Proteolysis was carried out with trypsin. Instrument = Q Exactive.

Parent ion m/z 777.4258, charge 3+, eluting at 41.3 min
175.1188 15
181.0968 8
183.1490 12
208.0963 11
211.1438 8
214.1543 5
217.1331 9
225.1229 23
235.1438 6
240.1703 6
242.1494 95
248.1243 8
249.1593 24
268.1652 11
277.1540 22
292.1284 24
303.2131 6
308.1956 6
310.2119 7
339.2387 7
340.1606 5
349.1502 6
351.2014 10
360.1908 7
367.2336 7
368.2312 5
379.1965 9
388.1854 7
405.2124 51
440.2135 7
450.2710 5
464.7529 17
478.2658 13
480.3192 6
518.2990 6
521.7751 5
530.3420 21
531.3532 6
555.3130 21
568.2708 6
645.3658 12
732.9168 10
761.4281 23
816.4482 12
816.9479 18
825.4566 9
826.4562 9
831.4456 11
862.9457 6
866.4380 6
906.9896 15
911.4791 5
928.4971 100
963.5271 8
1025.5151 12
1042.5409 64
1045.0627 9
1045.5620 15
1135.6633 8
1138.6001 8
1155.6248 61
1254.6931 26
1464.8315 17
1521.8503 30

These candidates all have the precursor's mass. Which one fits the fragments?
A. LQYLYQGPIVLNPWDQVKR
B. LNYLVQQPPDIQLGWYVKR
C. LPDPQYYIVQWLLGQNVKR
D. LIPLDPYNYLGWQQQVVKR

A.

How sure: secure, 99%
Assignments: y1 = 175.1188; int PI-CO = 183.1490; int PI = 211.1438; a2 = 214.1543; b2-NH3 = 225.1229; b2 = 242.1494; int YL-CO = 249.1593; int GPI = 268.1652; int YL = 277.1540; int QY = 292.1284; y2 = 303.2131; int PIV = 310.2119; int YQG = 349.1502; int GPIV = 367.2336; b3-NH3 = 388.1854; b3 = 405.2124; int YLY = 440.2135; y7^2 = 464.7529; b4 = 518.2990; y8^2 = 521.7751; y4 = 530.3420; y5 = 645.3658; y12^2 = 732.9168; y13^2 = 761.4281; y14-H2O^2 = 816.4482; y14-NH3^2 = 816.9479; y14^2 = 825.4566; y6 = 831.4456; b7 = 866.4380; y15^2 = 906.9896; y7-NH3 = 911.4791; y7 = 928.4971; y16^2 = 963.5271; y8-NH3 = 1025.5151; y8 = 1042.5409; y17^2 = 1045.0627; y17^2 M+1 = 1045.5620; y9-NH3 = 1138.6001; y9 = 1155.6248; y10 = 1254.6931; y12 = 1464.8315; y13 = 1521.8503